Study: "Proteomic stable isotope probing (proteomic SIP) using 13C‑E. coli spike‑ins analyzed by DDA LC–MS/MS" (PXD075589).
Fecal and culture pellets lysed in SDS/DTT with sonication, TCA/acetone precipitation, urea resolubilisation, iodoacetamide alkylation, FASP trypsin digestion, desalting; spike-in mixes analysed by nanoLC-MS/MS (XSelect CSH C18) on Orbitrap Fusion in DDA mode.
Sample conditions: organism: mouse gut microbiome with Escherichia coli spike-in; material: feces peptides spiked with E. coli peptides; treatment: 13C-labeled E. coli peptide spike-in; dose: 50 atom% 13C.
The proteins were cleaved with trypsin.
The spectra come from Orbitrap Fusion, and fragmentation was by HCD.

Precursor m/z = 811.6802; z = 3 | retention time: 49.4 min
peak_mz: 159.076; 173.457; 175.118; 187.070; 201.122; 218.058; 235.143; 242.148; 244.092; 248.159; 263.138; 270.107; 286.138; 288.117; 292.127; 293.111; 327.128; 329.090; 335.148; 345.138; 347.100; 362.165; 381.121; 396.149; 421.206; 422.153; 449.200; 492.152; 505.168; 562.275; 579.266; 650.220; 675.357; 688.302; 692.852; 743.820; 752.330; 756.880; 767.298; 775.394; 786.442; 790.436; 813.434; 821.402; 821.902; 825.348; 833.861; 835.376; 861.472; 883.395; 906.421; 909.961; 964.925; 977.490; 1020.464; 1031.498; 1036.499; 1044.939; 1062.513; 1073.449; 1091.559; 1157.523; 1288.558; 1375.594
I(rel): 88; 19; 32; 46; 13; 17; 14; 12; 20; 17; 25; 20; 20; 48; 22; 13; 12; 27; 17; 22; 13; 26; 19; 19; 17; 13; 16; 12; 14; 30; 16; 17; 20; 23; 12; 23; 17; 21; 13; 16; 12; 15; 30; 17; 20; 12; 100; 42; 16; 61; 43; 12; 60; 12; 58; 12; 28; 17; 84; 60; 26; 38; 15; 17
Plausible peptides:
#1 TGEGC[Carbamidomethyl]FVYQSM[Oxidation]HNAC[Carbamidomethyl]LNLC[Carbamidomethyl]R [99%]
Modified residues: carbamidomethylation on C5, oxidation on M11, carbamidomethylation on C15 and carbamidomethylation on C19
Chemical formula: C99H153N31O33S4
Precursor error: +2.4 ppm
Neutral mass: 2432.019 Da
Fragment matches: {"b2+": 159.076, "y1+": 175.118, "int GEG": 244.092, "b3-H2O+": 270.107, "b3+": 288.117, "b4-H2O+": 327.128, "int EGC[Carbamidomethyl]-H2O": 329.090, "y2+": 335.148, "b4+": 345.138, "int EGC[Carbamidomethyl]": 347.100, "b5+": 505.168, "y4+": 562.275, "y9++": 579.266, "y5+": 675.357, "y7+": 906.421, "y15++": 964.925, "y8+": 1020.464, "y16++": 1044.939, "y17++": 1073.449, "y9+": 1157.523}